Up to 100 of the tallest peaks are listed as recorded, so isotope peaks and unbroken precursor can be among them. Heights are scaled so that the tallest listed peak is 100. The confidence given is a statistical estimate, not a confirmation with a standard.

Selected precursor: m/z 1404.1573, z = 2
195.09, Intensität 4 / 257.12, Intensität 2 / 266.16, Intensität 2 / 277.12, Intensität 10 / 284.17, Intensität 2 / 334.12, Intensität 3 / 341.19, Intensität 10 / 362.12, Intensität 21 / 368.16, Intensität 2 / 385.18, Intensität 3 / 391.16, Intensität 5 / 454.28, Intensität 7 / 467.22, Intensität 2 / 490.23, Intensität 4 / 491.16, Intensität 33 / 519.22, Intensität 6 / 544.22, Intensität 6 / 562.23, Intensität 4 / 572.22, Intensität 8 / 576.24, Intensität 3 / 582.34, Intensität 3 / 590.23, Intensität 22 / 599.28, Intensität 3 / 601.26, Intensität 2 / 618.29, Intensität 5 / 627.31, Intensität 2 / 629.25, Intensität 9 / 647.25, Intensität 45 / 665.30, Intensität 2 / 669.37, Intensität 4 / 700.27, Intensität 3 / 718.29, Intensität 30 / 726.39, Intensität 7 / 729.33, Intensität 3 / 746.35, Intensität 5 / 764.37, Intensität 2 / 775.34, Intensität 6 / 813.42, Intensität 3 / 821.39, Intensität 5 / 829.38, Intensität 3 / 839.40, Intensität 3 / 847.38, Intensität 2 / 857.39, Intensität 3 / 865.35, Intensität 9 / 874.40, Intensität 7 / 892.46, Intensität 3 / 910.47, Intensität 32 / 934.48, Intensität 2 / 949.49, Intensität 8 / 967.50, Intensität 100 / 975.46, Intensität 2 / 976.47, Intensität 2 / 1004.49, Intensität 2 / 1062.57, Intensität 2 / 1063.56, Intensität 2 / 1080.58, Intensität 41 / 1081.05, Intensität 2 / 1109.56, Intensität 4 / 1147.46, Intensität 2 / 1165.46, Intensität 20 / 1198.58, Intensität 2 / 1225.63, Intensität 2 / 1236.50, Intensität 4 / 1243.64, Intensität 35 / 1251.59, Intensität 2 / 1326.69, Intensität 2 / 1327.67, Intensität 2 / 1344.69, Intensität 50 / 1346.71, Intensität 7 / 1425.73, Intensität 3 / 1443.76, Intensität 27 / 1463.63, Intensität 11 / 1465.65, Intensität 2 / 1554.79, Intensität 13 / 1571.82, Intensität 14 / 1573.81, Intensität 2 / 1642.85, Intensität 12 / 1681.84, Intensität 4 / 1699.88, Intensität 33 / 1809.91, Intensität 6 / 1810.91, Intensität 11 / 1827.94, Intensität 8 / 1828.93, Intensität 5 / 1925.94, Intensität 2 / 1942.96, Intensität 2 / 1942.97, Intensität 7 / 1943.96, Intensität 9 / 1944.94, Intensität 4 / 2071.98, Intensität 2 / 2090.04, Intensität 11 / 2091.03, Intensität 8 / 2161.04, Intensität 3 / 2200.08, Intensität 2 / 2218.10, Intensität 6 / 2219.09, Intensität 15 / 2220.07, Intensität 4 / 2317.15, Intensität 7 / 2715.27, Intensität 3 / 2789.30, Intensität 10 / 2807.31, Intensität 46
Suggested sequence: C(+39.99)AFEVGAFDQGAQVTYLGPSGSQIGHK
Posterior probability: 0.70
Other contenders: anything else (0.30)
Neutral mass: 2806.300 Da
Peak identities:
ion	m/z
int(GH)	195.09
int(QGA)	257.12
y2-18	266.16
int(FE)	277.12
y2	284.17
a3	334.12
y3	341.19
b3	362.12
int(QGAQ)	385.18
int(FDQ)	391.16
y4	454.28
b4	491.16
a5	562.23
b5-18	572.22
y5	582.34
b5	590.23
b6-18	629.25
b6	647.25
y6	669.37
b7-18	700.27
b7	718.29
y7	726.39
y8	813.42
b8	865.35
y9	910.47
y10-18	949.49
y10	967.50
y11-18	1062.57
y11-17	1063.56
y11	1080.58
y21^2	1081.05
y22^2	1109.56
b11-18	1147.46
b11	1165.46
y12-18	1225.63
b12	1236.50
y12	1243.64
y13-18	1326.69
y13-17	1327.67
y13	1344.69
y14	1443.76
b14	1463.63
y15-17	1554.79
y15	1571.82
y16	1642.85
y17	1699.88
y18-18	1809.91
y18-17	1810.91
y18	1827.94
y18 13C	1828.93
y19-17	1925.94
y19	1942.96
y20	2090.04
y20 13C	2091.03
y22-18	2200.08
y22	2218.10
y22 13C	2219.09
y22 13C2	2220.07
y23	2317.15
precursor	2807.31

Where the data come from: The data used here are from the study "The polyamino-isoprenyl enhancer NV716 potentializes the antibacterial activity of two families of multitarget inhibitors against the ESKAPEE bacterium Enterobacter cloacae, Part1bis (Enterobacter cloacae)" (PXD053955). Species of origin: Enterobacter cloacae. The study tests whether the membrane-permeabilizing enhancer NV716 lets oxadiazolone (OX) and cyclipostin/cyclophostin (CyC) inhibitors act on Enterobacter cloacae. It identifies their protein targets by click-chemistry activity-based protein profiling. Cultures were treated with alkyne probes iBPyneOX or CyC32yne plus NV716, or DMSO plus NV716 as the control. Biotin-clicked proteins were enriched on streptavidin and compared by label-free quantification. Experimental condition: strain: ATCC 23355; material: cell lysate; extract: streptavidin enrichment of click-labelled proteins. Proteolysis was carried out with trypsin. These spectra were measured on Q Exactive Plus. Where isotope peaks gave a fragment's charge, it was converted to its singly charged m/z.